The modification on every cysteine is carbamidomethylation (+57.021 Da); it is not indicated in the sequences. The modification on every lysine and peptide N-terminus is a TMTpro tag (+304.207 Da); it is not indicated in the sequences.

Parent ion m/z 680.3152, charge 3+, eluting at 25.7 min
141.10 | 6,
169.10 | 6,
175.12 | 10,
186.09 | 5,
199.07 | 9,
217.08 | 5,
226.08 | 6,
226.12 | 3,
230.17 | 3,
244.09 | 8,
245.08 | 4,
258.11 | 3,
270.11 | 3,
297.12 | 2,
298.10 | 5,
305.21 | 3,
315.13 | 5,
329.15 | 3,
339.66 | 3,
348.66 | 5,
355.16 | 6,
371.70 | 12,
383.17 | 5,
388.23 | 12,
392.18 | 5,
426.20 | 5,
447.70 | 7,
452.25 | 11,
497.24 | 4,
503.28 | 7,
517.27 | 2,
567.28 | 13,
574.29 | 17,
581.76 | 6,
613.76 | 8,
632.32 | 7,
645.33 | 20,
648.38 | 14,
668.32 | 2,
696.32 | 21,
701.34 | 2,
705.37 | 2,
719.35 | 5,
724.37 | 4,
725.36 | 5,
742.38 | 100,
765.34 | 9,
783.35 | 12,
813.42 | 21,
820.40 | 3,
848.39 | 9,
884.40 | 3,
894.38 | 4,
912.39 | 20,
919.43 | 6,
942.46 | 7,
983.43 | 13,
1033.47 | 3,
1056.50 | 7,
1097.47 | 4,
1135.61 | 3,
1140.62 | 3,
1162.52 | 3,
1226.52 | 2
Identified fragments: y1 (175.12); y4 (388.23); y5 (517.27); y6 (574.29); y7 (645.33); y8 (742.38); y8²⁺ (371.70); y9 (813.42); y10 (942.46); y11 (1056.50); b1 (452.25); b2 (567.28); b3 (696.32); b4 (783.35); b5 (912.39); b6 (983.43); b7 (1097.47); b8 (1226.52); y8-H2O (724.37); y8-NH3 (725.36); b2-CH4SO (503.28); b3-CH4SO (632.32); b4-CH4SO (719.35); b4-H2O (765.34); b5-CH4SO (848.39); b5-H2O (894.38); b6-CH4SO (919.43); b7-CH4SO (1033.47); b8-CH4SO (1162.52); a3 (668.32); a5 (884.40); internal AP-CO (141.10); internal AP (169.10); internal AN (186.09); internal ES-H2O (199.07); internal ES (217.08); internal NE-H2O (226.08); internal PAG (226.12); internal NE (244.09); internal DE (245.08); internal AGE (258.11); internal EAN-H2O (297.12); internal EAN (315.13); internal AGEA (329.15); internal PAGE (355.16); internal PAGEA (426.20); internal PAGEAA (497.24); whole tag (305.21)
Best candidate: M(ox)DESEANEAPAGEAAAR, confident, 99%
Modified residues: oxidation on M1
Monoisotopic mass: 2037.9234 Da
Intensity explained: 85%
Cleavages seen: 14 of 16
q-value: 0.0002
Protein match: Oxidation resistance protein 1 (Oxr1, Q4KMM3)
Protein positions: 626-642
Taxon: Mus musculus
Measured neutral mass: 2037.924 Da
Order not shown by the fragments: none

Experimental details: The analysed material came from Mus musculus. Recorded for this sample: material: cerebellum; tmt mix: wild type and Fmr1 knockout. The digesting enzyme was trypsin. Precursors were fragmented using HCD; instrument: Orbitrap Eclipse.